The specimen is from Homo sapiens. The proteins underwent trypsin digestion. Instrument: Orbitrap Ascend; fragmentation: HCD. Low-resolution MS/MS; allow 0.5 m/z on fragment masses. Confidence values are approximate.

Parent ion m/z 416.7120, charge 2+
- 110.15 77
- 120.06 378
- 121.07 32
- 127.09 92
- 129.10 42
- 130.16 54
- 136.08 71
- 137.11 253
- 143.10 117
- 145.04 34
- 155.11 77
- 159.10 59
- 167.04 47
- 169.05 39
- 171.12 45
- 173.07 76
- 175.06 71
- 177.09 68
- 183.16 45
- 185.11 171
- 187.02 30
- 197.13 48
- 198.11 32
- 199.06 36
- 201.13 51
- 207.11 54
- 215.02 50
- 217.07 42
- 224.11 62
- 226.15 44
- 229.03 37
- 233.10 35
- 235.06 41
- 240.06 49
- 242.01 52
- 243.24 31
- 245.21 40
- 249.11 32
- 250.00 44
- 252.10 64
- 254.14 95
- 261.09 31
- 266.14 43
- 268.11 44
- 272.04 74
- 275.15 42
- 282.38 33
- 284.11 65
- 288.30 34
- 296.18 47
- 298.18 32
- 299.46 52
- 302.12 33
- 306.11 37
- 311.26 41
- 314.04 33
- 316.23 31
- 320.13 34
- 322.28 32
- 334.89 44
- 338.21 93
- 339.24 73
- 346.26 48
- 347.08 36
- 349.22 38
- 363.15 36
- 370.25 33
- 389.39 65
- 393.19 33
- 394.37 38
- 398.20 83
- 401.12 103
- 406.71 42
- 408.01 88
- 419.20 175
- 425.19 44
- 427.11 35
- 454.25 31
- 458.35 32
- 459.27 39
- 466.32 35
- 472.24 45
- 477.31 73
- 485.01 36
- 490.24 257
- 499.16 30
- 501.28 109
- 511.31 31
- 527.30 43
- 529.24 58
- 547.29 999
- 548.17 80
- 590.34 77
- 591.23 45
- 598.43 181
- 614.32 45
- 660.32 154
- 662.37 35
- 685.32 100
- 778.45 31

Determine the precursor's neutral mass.
The m/z less the proton mass (1.00728), all multiplied by 2, is 831.409 Da.

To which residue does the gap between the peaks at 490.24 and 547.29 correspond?
With a residue mass of 57.02, glycine (G) matches the gap of 57.05.

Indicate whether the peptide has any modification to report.
Yes, it has a heavy SILAC label on R8.

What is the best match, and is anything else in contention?
GDLGAFSR(+10)
Confidence in the match: 0.99
Could also be: none found

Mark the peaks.
F immonium: 120.06
a2: 145.04
b2-H2O: 155.11
b2: 173.07
y1: 185.11
y2-H2O: 254.14
b3-H2O: 268.11
y2: 272.04
y3-H2O: 401.12
precursor-H2O++: 408.01
y3: 419.20
y4-H2O: 472.24
y4: 490.24
y5-H2O: 529.24
y5: 547.29
y5 M+1: 548.17
y6: 660.32

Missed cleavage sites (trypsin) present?
It has none.

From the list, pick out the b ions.
b2.

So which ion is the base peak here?
m/z 547.29 represents y5, namely the last 5 residues (GAFSR), charge 1+.

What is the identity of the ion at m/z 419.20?
Ion y3 is the peak at m/z 419.20: the last 3 residues (FSR), charge 1+.